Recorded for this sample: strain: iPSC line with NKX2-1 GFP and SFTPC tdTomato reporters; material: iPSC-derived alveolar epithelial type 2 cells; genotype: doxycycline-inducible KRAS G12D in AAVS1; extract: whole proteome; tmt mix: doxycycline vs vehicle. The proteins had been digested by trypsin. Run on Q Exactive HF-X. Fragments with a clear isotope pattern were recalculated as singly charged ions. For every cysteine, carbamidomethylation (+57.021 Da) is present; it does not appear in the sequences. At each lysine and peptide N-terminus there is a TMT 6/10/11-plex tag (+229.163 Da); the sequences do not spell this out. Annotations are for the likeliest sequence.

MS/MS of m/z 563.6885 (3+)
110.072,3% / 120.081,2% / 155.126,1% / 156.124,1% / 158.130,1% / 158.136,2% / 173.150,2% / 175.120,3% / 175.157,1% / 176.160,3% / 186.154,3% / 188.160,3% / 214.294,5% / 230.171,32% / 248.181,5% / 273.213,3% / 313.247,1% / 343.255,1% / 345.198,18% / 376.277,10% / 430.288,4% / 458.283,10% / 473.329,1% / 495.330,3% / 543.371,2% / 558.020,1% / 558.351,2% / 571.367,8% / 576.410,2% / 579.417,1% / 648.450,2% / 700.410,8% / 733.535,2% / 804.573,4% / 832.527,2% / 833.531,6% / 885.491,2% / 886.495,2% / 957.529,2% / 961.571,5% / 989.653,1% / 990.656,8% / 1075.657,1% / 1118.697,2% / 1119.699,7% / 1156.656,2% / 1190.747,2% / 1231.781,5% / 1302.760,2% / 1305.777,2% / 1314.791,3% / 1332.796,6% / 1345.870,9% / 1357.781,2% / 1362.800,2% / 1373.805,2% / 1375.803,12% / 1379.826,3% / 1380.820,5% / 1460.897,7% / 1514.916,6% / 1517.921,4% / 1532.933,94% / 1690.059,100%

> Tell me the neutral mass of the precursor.
Mass (neutral) 1688.044 Da, computed as (m/z − 1.00728) × 3.

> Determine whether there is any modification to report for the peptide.
No modifications to list.

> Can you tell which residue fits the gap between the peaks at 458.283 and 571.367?
Peak-to-peak difference 113.084; matches leucine or isoleucine (L/I), residue mass 113.084.

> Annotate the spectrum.
376.277 y1; 733.535 y2; 804.573 y3; 989.653 y5; 495.330 y5^2; 1118.697 y6; 1231.781 y7; 345.198 b1; 458.283 b2; 571.367 b3; 700.410 b4; 885.491 b6; 430.288 a2; 543.371 a3; 558.020 parent-NH3^3; 230.171 tag ion; 558.351 parent-NH3^3 13C; 886.495 b6 13C

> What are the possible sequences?
DLLEGQAKK
Estimated confidence: 0.99
Could also be: none

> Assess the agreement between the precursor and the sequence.
theoretical_mz=563.6886; error=-0.3 ppm.

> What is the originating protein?
Mitochondrial import inner membrane translocase subunit TIM14 (DNAJC19, Q96DA6), residues 108 to 116.